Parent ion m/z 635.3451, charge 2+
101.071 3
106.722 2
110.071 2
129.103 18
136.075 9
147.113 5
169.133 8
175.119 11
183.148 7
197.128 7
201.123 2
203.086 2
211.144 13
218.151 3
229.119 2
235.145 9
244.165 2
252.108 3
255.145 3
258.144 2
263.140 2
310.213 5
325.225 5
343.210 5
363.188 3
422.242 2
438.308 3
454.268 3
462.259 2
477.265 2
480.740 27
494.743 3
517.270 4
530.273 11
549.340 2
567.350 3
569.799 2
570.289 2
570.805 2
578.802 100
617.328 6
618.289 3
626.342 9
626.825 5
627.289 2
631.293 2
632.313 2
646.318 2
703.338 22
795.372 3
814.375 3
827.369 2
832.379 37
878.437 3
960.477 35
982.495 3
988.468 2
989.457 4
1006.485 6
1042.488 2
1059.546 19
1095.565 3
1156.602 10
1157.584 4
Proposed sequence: IPVKEGENIDR (0.99)
Modified residues: none
Error: +2.5 ppm
Share of listed intensity explained: 74%
Bonds covered: 8 of 10
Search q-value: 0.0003
Organism: Cellulophaga lytica
Neutral mass: 1268.676 Da
Peak assignments:
101.071 3 unknown
106.722 2 unknown
110.071 2 unknown
129.103 18 unknown
136.075 9 unknown
147.113 5 unknown
169.133 8 int. PV-CO
175.119 11 y1
183.148 7 a2
197.128 7 int. PV
201.123 2 int. ID-CO
203.086 2 unknown
211.144 13 b2
218.151 3 unknown
229.119 2 int. ID
235.145 9 unknown
244.165 2 unknown
252.108 3 unknown
255.145 3 unknown
258.144 2 int. KE
263.140 2 unknown
310.213 5 b3
325.225 5 int. PVK
343.210 5 unknown
363.188 3 unknown
422.242 2 unknown
438.308 3 b4
454.268 3 int. PVKE
462.259 2 unknown
477.265 2 unknown
480.740 27 y8(2+)
494.743 3 unknown
517.270 4 y4
530.273 11 y9(2+)
549.340 2 b5-H2O
567.350 3 b5
569.799 2 y10-H2O(2+)
570.289 2 y10-NH3(2+)
570.805 2 unknown
578.802 100 y10(2+)
617.328 6 unknown
618.289 3 unknown
626.342 9 p-H2O(2+)
626.825 5 p-NH3(2+)
627.289 2 unknown
631.293 2 unknown
632.313 2 unknown
646.318 2 y5
703.338 22 y6
795.372 3 unknown
814.375 3 y7-H2O
827.369 2 unknown
832.379 37 y7
878.437 3 unknown
960.477 35 y8
982.495 3 unknown
988.468 2 unknown
989.457 4 unknown
1006.485 6 unknown
1042.488 2 unknown
1059.546 19 y9
1095.565 3 b10
1156.602 10 y10
1157.584 4 unknown

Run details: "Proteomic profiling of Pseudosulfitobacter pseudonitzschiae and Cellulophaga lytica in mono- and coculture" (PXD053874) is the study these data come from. Organisms in this study: Cellulophaga lytica and Pseudosulfitobacter pseudonitzschiae. Sample details: material: cells from agar colonies; medium: RMAR agar (1.2% agar). The digestion used trypsin. Data were collected with HCD fragmentation on Orbitrap Exploris 480.